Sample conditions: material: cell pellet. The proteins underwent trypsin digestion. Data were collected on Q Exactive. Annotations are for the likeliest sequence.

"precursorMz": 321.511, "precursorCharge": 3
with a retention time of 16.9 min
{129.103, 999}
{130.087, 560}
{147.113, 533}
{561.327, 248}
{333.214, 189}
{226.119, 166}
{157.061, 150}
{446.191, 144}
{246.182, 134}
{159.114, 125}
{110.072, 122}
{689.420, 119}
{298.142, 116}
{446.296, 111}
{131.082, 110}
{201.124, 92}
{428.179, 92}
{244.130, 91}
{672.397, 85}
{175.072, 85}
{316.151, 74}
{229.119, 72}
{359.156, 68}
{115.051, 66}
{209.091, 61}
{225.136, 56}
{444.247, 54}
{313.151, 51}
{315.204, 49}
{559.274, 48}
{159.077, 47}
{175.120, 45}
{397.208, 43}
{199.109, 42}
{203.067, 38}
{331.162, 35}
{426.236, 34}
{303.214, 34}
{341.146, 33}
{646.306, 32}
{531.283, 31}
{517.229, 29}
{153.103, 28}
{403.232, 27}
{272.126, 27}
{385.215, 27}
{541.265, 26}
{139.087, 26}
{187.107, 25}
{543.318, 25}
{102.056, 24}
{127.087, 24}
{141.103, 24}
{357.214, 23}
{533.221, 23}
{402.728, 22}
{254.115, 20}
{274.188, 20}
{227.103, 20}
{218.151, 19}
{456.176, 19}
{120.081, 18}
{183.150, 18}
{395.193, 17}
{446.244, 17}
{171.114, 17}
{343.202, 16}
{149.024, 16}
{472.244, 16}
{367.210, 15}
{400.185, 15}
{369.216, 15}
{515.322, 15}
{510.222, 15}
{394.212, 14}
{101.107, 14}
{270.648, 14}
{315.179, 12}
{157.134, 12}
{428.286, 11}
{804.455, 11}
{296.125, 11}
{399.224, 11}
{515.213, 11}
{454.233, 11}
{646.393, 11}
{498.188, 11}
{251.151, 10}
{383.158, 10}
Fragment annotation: y1 +K 147.113, y2 +V 246.182, y3 +S 333.214, y4 +L 446.296, y5 +D 561.327, y6 +K 689.420, y7 +D 804.455, y7(2+) 402.728, y8(2+) +S 446.244, b2 +AS 159.077, b5 +DKD 517.229, y1-H2O 129.103, y1-NH3 130.087, y3-H2O 315.204, y4-H2O 428.286, y5-H2O 543.318, y6-NH3 672.397, y7-NH3(2+) 394.212, a2 131.082, internal-DLS-H2O 298.142, internal-SDK-H2O 313.151, internal-DLS 316.151, internal-SDK 331.162, internal-KDL 357.214, internal-DKD 359.156, internal-KDLS 444.247, internal-SDKD 446.191, internal-DKDL 472.244, imm. K 101.107
Possible peptides:
  ASDKDLSVK 0.99
Monoisotopic mass: 961.5080 Da
Intensity explained: 64%
Measured neutral mass: 961.511 Da
Residues whose order the peaks leave open: none